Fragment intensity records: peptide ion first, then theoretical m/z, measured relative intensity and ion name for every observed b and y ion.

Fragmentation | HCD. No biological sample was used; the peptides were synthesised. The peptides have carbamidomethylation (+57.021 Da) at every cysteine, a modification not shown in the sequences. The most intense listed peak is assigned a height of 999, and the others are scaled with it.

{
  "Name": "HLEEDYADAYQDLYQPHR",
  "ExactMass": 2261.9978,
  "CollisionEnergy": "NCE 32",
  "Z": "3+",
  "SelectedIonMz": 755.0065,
  "mz": [175.119, 205.119, 251.150, 312.178, 380.193, 394.167, 407.222, 409.231, 429.685, 464.735, 487.199, 509.235, 522.717, 528.765, 537.289, 604.249, 610.296, 624.262, 645.815, 700.353, 725.792, 787.326, 813.437, 858.363, 928.464, 973.390, 1044.427, 1056.522, 1207.490, 1219.585, 1290.623, 1335.549, 1405.650, 1450.576, 1476.687, 1563.660],
  "intensity": [306, 15, 277, 67, 49, 61, 20, 999, 127, 14, 104, 66, 57, 34, 282, 26, 14, 350, 17, 658, 32, 400, 353, 202, 739, 598, 753, 450, 188, 138, 41, 18, 39, 127, 29, 31],
  "assignment": ["y1", "y3^2", "b2", "y2", "b3", "b6^2", "y6^2", "y3", "b7^2", "y7^2", "b8^2", "b4", "b9^2", "y8^2", "y4", "b10^2", "y9^2", "b5", "y10^2", "y5", "b12^2", "b6", "y6", "b7", "y7", "b8", "b9", "y8", "b10", "y9", "y10", "b11", "y11", "b12", "y12", "b13"]
}

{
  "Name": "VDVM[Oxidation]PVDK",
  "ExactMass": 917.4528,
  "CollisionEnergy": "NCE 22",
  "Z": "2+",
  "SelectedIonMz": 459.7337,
  "mz": [147.113, 215.103, 262.140, 314.171, 352.686, 410.199, 458.261, 461.206, 558.259, 605.296, 657.328, 704.365, 819.392],
  "intensity": [180, 794, 89, 178, 490, 94, 615, 276, 38, 462, 51, 999, 887],
  "assignment": ["y1", "b2", "y2", "b3", "y6^2", "y7^2", "y4", "b4", "b5", "y5", "b6", "y6", "y7"]
}

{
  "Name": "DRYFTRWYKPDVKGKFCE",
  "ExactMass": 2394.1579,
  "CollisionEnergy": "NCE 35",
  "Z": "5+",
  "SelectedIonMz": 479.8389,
  "mz": [148.060, 272.135, 308.091, 360.511, 384.689, 403.210, 420.212, 434.223, 435.199, 455.159, 471.907, 491.737, 510.249, 513.251, 540.263, 543.272, 582.267, 585.970, 594.783, 605.307, 640.276, 647.676, 658.830, 696.699, 707.357, 764.870, 768.371, 814.404, 867.439, 982.466],
  "intensity": [843, 176, 149, 139, 262, 28, 655, 348, 160, 71, 249, 76, 999, 359, 500, 110, 107, 76, 886, 84, 400, 131, 830, 48, 111, 489, 145, 75, 36, 31],
  "assignment": ["y1", "b2", "y2", "y9^3", "y6^2", "y10^3", "b6^2", "y7^2", "b3", "y3", "b10^3", "y8^2", "b11^3", "b7^2", "y9^2", "b12^3", "b4", "b13^3", "b8^2", "y14^3", "y5", "b15^3", "b9^2", "b16^3", "b10^2", "b11^2", "y6", "b12^2", "y7", "y8"]
}

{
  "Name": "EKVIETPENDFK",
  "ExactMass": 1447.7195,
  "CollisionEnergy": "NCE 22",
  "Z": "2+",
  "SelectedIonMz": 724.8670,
  "mz": [147.113, 258.145, 294.181, 357.213, 409.208, 470.297, 523.251, 578.280, 596.298, 599.340, 651.814, 660.346, 700.388, 749.346, 850.394, 926.483, 979.437, 1040.526, 1092.521, 1155.553, 1191.589, 1302.621],
  "intensity": [95, 423, 784, 999, 43, 410, 89, 10, 14, 328, 13, 199, 280, 749, 629, 33, 650, 13, 857, 333, 634, 59],
  "assignment": ["y1", "b2", "y2", "b3", "y3", "b4", "y4", "b10^2", "y10^2", "b5", "b11^2", "y11^2", "b6", "y6", "y7", "b8", "y8", "b9", "y9", "b10", "y10", "b11"]
}

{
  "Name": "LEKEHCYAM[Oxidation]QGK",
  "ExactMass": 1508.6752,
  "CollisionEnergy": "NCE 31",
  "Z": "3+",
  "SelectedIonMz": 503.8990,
  "mz": [147.113, 204.134, 243.134, 437.183, 479.228, 550.265, 570.234, 634.282, 637.330, 698.803, 713.329, 873.359],
  "intensity": [145, 133, 315, 194, 119, 281, 161, 999, 171, 947, 205, 179],
  "assignment": ["y1", "y2", "b2", "y7^2", "y4", "y5", "y9^2", "y10^2", "b5", "y11^2", "y6", "y7"]
}

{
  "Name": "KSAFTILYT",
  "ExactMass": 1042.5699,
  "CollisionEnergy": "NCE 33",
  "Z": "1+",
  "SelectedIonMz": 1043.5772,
  "mz": [120.066, 216.134, 283.129, 287.171, 396.213, 434.240, 535.287, 648.372, 761.456, 924.519],
  "intensity": [15, 97, 68, 190, 19, 396, 490, 999, 741, 293],
  "assignment": ["y1", "b2", "y2", "b3", "y3", "b4", "b5", "b6", "b7", "b8"]
}

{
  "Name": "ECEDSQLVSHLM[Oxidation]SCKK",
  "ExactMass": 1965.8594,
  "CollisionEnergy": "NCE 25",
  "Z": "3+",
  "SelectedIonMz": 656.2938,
  "mz": [147.113, 290.081, 419.123, 503.744, 553.278, 609.820, 673.850, 717.366, 774.879, 839.400, 919.416],
  "intensity": [30, 239, 35, 374, 379, 413, 329, 543, 890, 999, 30],
  "assignment": ["y1", "b2", "b3", "y8^2", "y9^2", "y10^2", "y11^2", "y12^2", "y13^2", "y14^2", "y15^2"]
}

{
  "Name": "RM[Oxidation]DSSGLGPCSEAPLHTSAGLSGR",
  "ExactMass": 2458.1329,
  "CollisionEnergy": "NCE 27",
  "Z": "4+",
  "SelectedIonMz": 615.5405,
  "mz": [175.119, 319.172, 382.174, 410.685, 419.171, 443.230, 459.211, 489.278, 514.916, 547.267, 548.299, 566.274, 583.817, 593.235, 603.969, 647.347, 648.339, 650.256, 691.855, 748.395, 763.340, 771.870, 820.362, 848.907, 885.454, 1095.591],
  "intensity": [9, 20, 50, 77, 18, 71, 39, 55, 48, 999, 256, 518, 249, 32, 27, 89, 195, 375, 503, 134, 513, 292, 873, 236, 36, 55],
  "assignment": ["y1", "y3", "b7^2", "b8^2", "b3", "y9^2", "b9^2", "y5", "y15^3", "y16^3", "y11^2", "y17^3", "y12^2", "b5", "y18^3", "y7", "y13^2", "b6", "y14^2", "y8", "b7", "y15^2", "b8", "y17^2", "y9", "y11"]
}